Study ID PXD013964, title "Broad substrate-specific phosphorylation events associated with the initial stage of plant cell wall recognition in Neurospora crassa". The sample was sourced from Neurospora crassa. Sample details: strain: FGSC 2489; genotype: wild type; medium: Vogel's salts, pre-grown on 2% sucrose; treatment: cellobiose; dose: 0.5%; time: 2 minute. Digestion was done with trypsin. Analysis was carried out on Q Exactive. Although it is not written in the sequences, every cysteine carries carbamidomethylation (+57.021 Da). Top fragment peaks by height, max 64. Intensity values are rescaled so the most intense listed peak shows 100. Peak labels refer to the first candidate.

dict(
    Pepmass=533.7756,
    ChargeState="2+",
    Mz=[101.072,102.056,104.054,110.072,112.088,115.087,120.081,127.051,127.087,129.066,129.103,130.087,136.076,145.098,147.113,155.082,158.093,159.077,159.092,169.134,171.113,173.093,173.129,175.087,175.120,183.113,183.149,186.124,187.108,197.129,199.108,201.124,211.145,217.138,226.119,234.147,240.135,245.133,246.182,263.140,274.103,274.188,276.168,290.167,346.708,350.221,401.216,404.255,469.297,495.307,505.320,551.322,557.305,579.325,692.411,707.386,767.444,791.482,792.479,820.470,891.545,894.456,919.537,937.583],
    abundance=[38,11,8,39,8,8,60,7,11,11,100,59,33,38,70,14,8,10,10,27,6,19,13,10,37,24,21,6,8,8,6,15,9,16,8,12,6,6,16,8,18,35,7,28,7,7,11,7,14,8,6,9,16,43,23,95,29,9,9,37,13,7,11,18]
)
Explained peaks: y1 +K = 147.113; y2 +S = 234.147; y4 +GL = 404.255; y5 +F = 551.322; y5++ = 276.168; y8 +EDV = 894.456; b2 +TA = 173.093; y1-H2O = 129.103; y1-NH3 = 130.087; b2-H2O = 155.082; a2 = 145.098; imm(E) = 102.056; imm(F) = 120.081
Match: TAEDVFGLSK - 0.99
Modified residues: none
Molecular formula: C47H75N11O17
Mass error: +2.3 ppm
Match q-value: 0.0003
Organism: Neurospora crassa
Residues the ladder does not order: T1-A2, E3-V5, G7-L8